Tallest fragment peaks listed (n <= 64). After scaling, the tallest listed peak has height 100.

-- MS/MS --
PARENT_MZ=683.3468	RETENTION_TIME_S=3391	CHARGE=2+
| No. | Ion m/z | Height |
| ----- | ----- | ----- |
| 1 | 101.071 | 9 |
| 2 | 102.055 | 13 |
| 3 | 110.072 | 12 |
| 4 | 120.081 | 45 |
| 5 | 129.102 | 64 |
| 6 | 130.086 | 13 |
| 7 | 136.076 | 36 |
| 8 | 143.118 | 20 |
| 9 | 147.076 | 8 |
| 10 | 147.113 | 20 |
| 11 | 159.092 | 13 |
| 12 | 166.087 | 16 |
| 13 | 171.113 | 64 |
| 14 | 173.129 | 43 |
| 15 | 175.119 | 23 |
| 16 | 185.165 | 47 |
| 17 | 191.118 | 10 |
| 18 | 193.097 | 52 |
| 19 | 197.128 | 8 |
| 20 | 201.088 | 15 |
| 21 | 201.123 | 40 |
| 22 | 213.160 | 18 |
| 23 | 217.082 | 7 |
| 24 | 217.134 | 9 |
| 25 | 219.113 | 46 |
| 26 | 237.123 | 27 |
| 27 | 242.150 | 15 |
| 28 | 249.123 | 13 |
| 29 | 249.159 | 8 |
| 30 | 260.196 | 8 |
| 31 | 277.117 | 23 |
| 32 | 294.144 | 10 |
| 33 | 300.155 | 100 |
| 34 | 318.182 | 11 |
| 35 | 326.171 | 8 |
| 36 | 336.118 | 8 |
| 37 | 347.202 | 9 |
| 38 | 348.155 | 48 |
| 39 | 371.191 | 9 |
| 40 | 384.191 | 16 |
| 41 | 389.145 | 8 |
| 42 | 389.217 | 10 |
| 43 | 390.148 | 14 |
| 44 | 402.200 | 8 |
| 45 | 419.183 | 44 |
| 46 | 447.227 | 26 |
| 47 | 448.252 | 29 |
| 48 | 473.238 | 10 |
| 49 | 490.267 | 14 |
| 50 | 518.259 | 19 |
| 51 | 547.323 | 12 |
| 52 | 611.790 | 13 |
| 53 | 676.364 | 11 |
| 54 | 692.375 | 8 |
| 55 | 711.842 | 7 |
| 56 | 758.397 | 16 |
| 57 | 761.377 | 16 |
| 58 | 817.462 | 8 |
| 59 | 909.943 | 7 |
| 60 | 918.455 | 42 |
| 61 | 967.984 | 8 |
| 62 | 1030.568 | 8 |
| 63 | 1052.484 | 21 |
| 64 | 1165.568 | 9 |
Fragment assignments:
y1	147.11
y10	1052.48
y11	1165.57
b2	201.12
y1-18	129.10
y1-17	130.09
a2	173.13
F immonium	120.08
Putative peptide: SLLGDSDFVDVAK
Match confidence: 90%
Precursor error: -2.4 ppm | Share of listed intensity explained: 19% | Bond coverage: 3 of 12 | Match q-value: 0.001 | Source protein: Gamma-glutamyltranspeptidase 1 (PSYICH_LOCUS9705, A0A9P0GG52) | Position in protein: 367-379 | Neutral mass: 1364.679 Da | Order not shown by the fragments: S1-L2, G4-A12

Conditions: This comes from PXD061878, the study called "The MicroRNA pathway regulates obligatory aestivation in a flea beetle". Sample organism: Psylliodes chrysocephalus. Sample conditions: material: whole body, adult females (pool of 4). Digestion enzyme: trypsin. Recorded with HCD fragmentation (instrument: Q Exactive).